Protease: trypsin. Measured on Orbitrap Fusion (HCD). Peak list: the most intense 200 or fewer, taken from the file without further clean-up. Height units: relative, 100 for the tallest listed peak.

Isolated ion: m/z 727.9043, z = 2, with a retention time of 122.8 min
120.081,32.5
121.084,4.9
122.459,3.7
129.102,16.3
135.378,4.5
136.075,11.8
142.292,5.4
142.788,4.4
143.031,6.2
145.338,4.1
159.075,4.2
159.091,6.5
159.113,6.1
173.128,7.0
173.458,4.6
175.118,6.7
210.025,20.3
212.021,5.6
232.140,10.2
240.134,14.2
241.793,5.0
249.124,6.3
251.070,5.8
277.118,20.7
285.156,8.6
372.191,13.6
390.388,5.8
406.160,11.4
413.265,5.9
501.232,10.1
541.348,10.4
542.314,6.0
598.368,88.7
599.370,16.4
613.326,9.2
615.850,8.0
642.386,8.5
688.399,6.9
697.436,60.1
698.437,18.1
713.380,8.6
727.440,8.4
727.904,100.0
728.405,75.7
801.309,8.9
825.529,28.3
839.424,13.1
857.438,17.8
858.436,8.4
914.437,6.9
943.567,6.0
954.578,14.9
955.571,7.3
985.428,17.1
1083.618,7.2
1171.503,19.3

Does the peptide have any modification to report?
Yes, namely cyclisation to pyroglutamate on the N-terminus.

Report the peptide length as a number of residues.
Residues: 13.

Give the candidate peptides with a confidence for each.
* (-17.03)-QIFEEKVGPLVGR - 0.99

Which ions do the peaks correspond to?
175.118 = y1+ | 232.140 = y2+ | 541.348 = y5+ | 598.368 = y6+ | 697.436 = y7+ | 825.529 = y8+ | 413.265 = y8++ | 954.578 = y9+ | 1083.618 = y10+ | 542.314 = y10++ | 615.850 = y11++ | 372.191 = b3+ | 501.232 = b4+ | 857.438 = b7+ | 839.424 = b7-H2O+ | 727.904 = prec++ | 249.124 = internal FE-CO | 277.118 = internal FE | 406.160 = internal FEE | 120.081 = imm F | 121.084 = imm F isotope | 599.370 = y6+ isotope | 698.437 = y7+ isotope | 728.405 = prec++ isotope | 858.436 = b7+ isotope

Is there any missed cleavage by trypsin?
Count: 1. Location: after K6.

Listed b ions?
b3, b4 and b7.

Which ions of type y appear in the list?
y1, y2, y5, y6, y7, y8, y9, y10 and y11.